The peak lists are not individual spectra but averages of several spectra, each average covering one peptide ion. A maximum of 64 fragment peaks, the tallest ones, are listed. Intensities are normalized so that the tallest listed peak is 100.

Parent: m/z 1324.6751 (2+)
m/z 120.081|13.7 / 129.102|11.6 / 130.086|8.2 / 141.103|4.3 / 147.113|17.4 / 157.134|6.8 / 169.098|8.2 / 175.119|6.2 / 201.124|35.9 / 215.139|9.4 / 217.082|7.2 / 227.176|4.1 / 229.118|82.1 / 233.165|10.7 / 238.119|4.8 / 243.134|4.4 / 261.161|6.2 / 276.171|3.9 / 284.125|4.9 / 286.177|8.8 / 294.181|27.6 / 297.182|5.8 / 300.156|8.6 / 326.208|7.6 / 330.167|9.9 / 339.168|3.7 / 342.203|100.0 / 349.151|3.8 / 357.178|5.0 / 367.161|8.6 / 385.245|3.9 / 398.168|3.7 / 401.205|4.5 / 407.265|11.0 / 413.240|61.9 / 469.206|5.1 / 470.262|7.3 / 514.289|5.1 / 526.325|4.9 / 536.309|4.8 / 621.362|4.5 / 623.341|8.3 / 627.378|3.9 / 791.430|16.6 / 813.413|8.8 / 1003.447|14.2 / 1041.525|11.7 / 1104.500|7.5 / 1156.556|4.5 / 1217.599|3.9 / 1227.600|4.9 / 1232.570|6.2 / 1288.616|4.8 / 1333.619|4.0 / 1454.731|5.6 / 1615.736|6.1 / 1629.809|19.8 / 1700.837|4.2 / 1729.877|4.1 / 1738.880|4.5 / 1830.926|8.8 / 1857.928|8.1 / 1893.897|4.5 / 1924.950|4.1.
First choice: DLLAITPGENAVNIADVEPASELFK, carrying a sodium ion in place of a proton (+21.982 Da) at an undetermined site [firm, 99%]
Fragment annotation: 342.203 b3, 229.118 b2, 413.240 b4, 201.124 a2, 294.181 y2, 1629.809 b16, 147.113 y1, 791.430 y7, 120.081 imm. F, 129.102 y1-H2O, 407.265 y3, 233.165 LF-CO internal, 330.167 SEL internal, 215.139 IT internal, 286.177 AIT internal, 623.341 y5, 169.098 PA internal, 130.086 y1-NH3, 1857.928 b18, 217.082 SE internal, 261.161 LF internal, 1454.731 y13, 469.206 PGENA internal, 526.325 b5, 1227.600 y11, 284.125 PGE internal, 536.309 y4, 401.205 ASEL internal, 1156.556 y10, 1738.880 y16, 243.134 EL internal, 141.103 PA-CO internal, 227.176 LL internal, 1924.950 y18, 627.378 b6, 276.171 y2-H2O, 385.245 a4, 398.168 PGEN internal

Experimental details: This one is from Escherichia coli. Precursors were fragmented using HCD.